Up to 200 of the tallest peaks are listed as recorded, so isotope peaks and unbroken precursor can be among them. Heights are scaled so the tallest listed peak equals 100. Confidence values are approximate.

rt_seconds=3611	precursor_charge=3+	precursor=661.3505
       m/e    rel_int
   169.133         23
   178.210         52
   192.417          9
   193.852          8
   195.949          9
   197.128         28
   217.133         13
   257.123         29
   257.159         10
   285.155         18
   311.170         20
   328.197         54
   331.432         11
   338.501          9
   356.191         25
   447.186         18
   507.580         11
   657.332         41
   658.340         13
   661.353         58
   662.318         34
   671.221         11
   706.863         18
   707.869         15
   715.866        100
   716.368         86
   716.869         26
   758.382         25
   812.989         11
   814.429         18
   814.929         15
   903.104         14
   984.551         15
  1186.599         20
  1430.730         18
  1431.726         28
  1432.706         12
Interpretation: AAGGVPVPFSDLLTPEFHK
Assignment confidence: 90%
Also possible: n/a
Modified residues: none
Elemental formula: C93H140N22O26
Monoisotopic mass: 1981.0309 Da
Precursor mass error: -0.6 ppm
Intensity explained: 65%
Species: Mycolicibacterium smegmatis
Precursor neutral mass: 1981.030 Da
Order not shown by the fragments: A1-G4, P6-V7, P8-F9, S10-D11, P15-K19
Explained peaks:
  169.133 internal-VP-CO
  197.128 internal-VP
  257.123 b4
  285.155 internal-AGGV
  311.170 internal-GGVP
  328.197 a5
  356.191 b5
  447.186 internal-PFSD
  657.332 y5
  658.340 y5 isotope
  706.863 y12-H2O++
  715.866 y12++
  716.368 y12++ isotope
  716.869 y12++ 2nd isotope
  758.382 y6
  984.551 y8
  1186.599 y10
  1430.730 y12
  1431.726 y12 isotope

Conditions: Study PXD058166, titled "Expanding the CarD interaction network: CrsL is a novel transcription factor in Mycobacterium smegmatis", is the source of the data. The sample material stems from Mycolicibacterium smegmatis. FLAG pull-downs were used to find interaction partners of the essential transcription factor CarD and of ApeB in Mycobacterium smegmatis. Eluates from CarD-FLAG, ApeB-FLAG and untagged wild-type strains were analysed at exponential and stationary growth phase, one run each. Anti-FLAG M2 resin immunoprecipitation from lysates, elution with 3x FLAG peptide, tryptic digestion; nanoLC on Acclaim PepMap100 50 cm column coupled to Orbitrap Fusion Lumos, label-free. enzyme=trypsin. Measured on Orbitrap Fusion Lumos (HCD).